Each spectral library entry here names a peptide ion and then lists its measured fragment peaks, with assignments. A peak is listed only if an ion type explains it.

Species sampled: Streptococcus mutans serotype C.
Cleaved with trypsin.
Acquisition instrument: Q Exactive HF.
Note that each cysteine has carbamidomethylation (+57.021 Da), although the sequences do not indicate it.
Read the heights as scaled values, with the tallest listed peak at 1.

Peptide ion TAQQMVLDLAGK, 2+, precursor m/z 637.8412
101.071 1.000 = immonium Q
104.053 0.065 = immonium M
129.066 0.074 = internal AG
129.102 0.106 = y1-H2O
130.086 0.064 = y1-NH3
145.097 0.721 = a2
147.113 0.080 = y1
173.092 0.430 = b2
200.102 0.075 = internal AQ
203.121 0.059 = internal MV-CO
204.133 0.406 = y2
231.116 0.102 = internal MV
257.125 0.221 = internal QQ
260.105 0.077 = internal QM
275.171 0.429 = y3
301.151 0.056 = b3
328.187 0.065 = internal VLD
388.256 0.443 = y4
429.208 0.087 = b4
459.226 0.069 = internal MVLD
503.281 0.427 = y5
542.793 0.364 = y10-H2O++
616.366 1.000 = y6
715.434 0.598 = y7
846.473 0.691 = y8
956.521 0.064 = y9-H2O
957.508 0.280 = y9-NH3
974.534 0.330 = y9
1085.563 0.104 = y10-NH3
Confidence: firm

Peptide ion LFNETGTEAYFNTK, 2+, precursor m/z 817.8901
120.081 1.000 = immonium F
129.102 0.759 = y1-H2O
130.086 0.136 = y1-NH3
147.112 0.128 = y1
233.164 0.714 = a2
261.159 0.268 = b2
362.202 0.167 = y3
509.273 0.426 = y4
672.331 0.266 = y5
743.369 0.570 = y6
872.401 0.235 = y7
973.445 0.205 = y8
1030.472 0.625 = y9
1374.608 0.165 = y12
Confidence: firm

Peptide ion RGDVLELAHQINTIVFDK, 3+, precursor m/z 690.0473
147.113 0.409 = y1
262.140 0.436 = y2
409.209 0.467 = y3
496.270 0.291 = b9++
508.275 0.285 = y4
541.311 0.183 = b5
560.297 0.609 = b10++
616.842 0.257 = b11++
670.351 0.603 = b6
673.865 0.284 = b12++
705.374 0.210 = y6-NH3
715.382 0.714 = b13-H2O++
724.384 0.253 = b13++
724.892 0.262 = b13++ iso1
783.435 0.395 = b7
826.477 0.376 = a8
836.446 0.212 = y7
854.473 1.000 = b8
949.531 0.241 = y8
991.535 0.284 = b9
Confidence: firm